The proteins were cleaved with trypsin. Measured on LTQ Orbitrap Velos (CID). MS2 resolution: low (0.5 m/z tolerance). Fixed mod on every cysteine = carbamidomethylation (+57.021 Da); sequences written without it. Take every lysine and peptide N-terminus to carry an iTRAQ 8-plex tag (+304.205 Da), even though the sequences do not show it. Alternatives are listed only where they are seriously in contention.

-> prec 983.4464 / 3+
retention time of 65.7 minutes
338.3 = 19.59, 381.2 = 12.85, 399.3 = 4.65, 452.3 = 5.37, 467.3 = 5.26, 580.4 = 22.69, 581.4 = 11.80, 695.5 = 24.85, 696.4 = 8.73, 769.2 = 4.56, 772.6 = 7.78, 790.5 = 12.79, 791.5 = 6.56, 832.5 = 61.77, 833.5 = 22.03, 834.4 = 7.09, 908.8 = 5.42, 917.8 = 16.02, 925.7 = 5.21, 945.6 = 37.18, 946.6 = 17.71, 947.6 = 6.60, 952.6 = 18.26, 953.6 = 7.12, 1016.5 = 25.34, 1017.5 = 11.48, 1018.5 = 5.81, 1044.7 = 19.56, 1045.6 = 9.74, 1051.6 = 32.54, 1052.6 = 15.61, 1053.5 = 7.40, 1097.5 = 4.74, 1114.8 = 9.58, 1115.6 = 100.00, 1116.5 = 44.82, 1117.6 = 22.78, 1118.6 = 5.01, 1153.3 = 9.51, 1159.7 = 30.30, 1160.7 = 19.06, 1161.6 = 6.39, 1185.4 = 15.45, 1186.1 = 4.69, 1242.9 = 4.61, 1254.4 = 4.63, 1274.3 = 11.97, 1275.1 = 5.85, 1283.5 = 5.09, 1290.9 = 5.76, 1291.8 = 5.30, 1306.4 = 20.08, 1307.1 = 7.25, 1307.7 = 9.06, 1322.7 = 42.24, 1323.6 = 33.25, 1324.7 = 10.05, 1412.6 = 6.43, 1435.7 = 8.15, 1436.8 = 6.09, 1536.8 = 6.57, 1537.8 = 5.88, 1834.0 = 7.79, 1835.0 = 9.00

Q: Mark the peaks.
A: 338.3 [y2 +YR]; 467.3 [y3 +E]; 695.5 [y5 +DI]; 832.5 [y6 +H]; 945.6 [y7 +L]; 1044.7 [y8 +V]; 1159.7 [y9 +D]; 1322.7 [y10 +Y]; 1435.7 [y11 +L]; 1536.8 [y12 +T]; 769.2 [y12 2+]; 1834.0 [y15 +PAE]; 917.8 [y15 2+]; 452.3 [b1 +M(ox)]; 1016.5 [b5]; 1115.6 [b6 +V]; 1412.6 [b9 +PAE]; 1185.4 [b17 2+]; 1306.4 [b19 2+ +IE]; 1097.5 [b6-H2O]; 580.4 [y4 or y9 2+]; 696.4 [y5 isotope]; 946.6 [y7 isotope]; 1017.5 [b5 isotope]; 1045.6 [y8 isotope]; 1116.5 [b6 isotope]; 1160.7 [y9 isotope]; 1323.6 [y10 isotope]; 1436.8 [y11 isotope]; 1537.8 [y12 isotope]; 1835.0 [y15 isotope]

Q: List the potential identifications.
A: M(ox)ECCDVPAETLYDVLHDIEYR (prob. 99%)